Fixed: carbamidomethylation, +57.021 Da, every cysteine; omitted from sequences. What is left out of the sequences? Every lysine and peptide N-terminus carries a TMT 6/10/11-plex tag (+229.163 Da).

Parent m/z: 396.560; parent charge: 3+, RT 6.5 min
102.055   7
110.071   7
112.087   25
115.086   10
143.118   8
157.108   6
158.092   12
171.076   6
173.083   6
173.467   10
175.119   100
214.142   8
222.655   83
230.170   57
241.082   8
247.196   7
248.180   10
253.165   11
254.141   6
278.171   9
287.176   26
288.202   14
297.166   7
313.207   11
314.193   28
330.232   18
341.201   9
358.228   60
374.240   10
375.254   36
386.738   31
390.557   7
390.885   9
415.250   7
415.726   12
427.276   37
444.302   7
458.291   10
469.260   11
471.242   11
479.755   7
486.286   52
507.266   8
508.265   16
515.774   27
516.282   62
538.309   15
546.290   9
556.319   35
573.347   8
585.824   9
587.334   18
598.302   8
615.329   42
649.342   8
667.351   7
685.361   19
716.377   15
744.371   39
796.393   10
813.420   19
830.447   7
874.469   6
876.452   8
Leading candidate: QQEELRR
Posterior probability: 95%
Mods: only the fixed ones
Elemental formula: C46[13C]4H87N16[15N]O16
Backbone bonds with an ion: 5 of 6
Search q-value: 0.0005
Observed mass: 1186.658 Da
Order taken from the database: L5-R6
Peak assignments: 175.12 = y1; 444.30 = y3; 222.66 = y3 2+; 573.35 = y4; 287.18 = y4 2+; 830.45 = y6; 415.73 = y6 2+; 358.23 = b1; 486.29 = b2; 615.33 = b3; 744.37 = b4; 157.11 = y1-H2O; 158.09 = y1-NH3; 313.21 = y2-H2O; 314.19 = y2-NH3; 427.28 = y3-NH3; 214.14 = y3-NH3 2+; 556.32 = y4-NH3; 278.17 = y4-H2O 2+; 685.36 = y5-NH3; 813.42 = y6-NH3; 469.26 = b2-NH3; 598.30 = b3-NH3; 330.23 = a1; 458.29 = a2; 587.33 = a3; 716.38 = a4; 390.56 = p-H2O 3+; 390.89 = p-NH3 3+; 102.06 = Imm-E; 112.09 = Imm-R-NH3; 230.17 = tag ion

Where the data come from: Material from Thermochaetoides thermophila was analysed. Recorded for this sample: strain: CGMCC 3.17990; material: mycelium; medium: CCM medium; time: 3 days growth; temperature: 30, 50 and 55 °C mixed in one TMT set; fraction: 5. Digest: trypsin. Fragmentation was carried out by HCD, with Q Exactive Plus as the instrument.